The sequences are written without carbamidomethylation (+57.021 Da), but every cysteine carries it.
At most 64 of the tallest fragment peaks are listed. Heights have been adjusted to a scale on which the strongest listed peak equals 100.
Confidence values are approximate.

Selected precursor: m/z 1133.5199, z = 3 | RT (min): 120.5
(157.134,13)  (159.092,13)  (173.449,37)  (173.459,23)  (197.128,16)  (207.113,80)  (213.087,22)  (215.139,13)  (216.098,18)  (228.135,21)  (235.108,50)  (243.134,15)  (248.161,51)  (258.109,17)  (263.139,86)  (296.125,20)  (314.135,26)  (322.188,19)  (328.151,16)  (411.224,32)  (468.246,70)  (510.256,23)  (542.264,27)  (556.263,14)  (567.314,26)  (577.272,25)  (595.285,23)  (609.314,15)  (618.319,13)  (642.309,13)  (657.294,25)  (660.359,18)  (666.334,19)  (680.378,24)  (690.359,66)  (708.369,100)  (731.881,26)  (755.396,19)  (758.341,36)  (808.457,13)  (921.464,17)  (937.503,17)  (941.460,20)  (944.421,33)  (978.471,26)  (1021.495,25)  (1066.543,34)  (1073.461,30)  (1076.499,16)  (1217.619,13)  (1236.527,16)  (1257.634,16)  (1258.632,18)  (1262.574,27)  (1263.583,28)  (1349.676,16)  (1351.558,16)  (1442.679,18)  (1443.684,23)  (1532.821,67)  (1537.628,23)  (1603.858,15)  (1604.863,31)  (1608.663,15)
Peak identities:
y2 248.16
y3 411.22
y4 542.26
y5 657.29
y6 758.34
y7 944.42
y8 1073.46
y9 1236.53
y10 1351.56
y12 1537.63
y13 1608.66
b3 322.19
b6 595.29
b7 708.37
b10 1021.50
b12++ 618.32
b13 1349.68
b14++ 731.88
b6-H2O 577.27
b7-H2O 690.36
b12-H2O 1217.62
b12-H2O++ 609.31
b13-H2O++ 666.33
a2 157.13
a7 680.38
internal ADA 258.11
internal PDT-H2O 296.13
internal PDT 314.14
internal PDTLTN 642.31
Imm-W 159.09
Putative IDs:
- ALHGDTIPDTLTNLADAAAGEN(deam)YEWTDMYTK (prob. 0.99)
Modifications: deamidation on N22
Calculated mass: 3397.5296 Da
Backbone bonds with an ion: 18 of 30
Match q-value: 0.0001
Source protein: Rubredoxin (rbr, D5RD91)
Position in protein: 70-100
Order taken from the database: A1-H3, G4-T6, P8-T10, L11-T12, A15-A18, G20-E21, T30-K31

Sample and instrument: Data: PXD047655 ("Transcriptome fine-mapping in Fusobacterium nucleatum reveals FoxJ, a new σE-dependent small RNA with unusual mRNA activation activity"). Sample from Fusobacterium nucleatum subsp. nucleatum ATCC 23726. Conditions of this sample: strain: ATCC 23726; material: cells; genome: NZ_CP028109.1. The peptides result from digestion with trypsin. The measurements used Orbitrap Fusion as the mass spectrometer and HCD for fragmentation.